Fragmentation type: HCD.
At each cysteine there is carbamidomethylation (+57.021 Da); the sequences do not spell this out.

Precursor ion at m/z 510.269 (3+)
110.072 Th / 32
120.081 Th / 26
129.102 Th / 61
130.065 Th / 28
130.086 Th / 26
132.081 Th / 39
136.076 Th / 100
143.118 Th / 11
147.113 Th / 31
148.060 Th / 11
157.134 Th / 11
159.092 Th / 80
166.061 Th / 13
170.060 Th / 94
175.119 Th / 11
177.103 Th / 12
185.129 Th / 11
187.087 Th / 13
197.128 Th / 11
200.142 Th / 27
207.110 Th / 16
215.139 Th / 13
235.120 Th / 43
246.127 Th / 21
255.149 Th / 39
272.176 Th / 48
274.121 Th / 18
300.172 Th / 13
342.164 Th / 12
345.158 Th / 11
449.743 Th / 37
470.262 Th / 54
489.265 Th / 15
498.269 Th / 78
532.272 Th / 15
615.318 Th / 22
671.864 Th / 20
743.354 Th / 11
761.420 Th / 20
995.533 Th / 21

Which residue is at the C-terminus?
Lysine, i.e. K.

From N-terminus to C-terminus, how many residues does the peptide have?
12 residues.

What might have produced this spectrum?
- WLAYPHYKPPEK 99%

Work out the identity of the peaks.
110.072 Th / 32 immonium H
120.081 Th / 26 unknown
129.102 Th / 61 y1-H2O
130.065 Th / 28 unknown
130.086 Th / 26 y1-NH3
132.081 Th / 39 unknown
136.076 Th / 100 immonium Y
143.118 Th / 11 unknown
147.113 Th / 31 y1
148.060 Th / 11 unknown
157.134 Th / 11 int(LA-CO)
159.092 Th / 80 immonium W
166.061 Th / 13 unknown
170.060 Th / 94 unknown
175.119 Th / 11 unknown
177.103 Th / 12 unknown
185.129 Th / 11 int(LA)
187.087 Th / 13 unknown
197.128 Th / 11 unknown
200.142 Th / 27 unknown
207.110 Th / 16 unknown
215.139 Th / 13 unknown
235.120 Th / 43 int(PH)
246.127 Th / 21 unknown
255.149 Th / 39 unknown
272.176 Th / 48 a2
274.121 Th / 18 unknown
300.172 Th / 13 b2
342.164 Th / 12 unknown
345.158 Th / 11 unknown
449.743 Th / 37 y7^2+
470.262 Th / 54 y4
489.265 Th / 15 y8-H2O^2+
498.269 Th / 78 y8^2+
532.272 Th / 15 unknown
615.318 Th / 22 y10^2+
671.864 Th / 20 y11^2+
743.354 Th / 11 unknown
761.420 Th / 20 y6
995.533 Th / 21 y8

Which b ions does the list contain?
b2.

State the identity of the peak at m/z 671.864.
mz=671.864; ion=y11^2+; description=the last 11 residues (LAYPHYKPPEK), charge 2+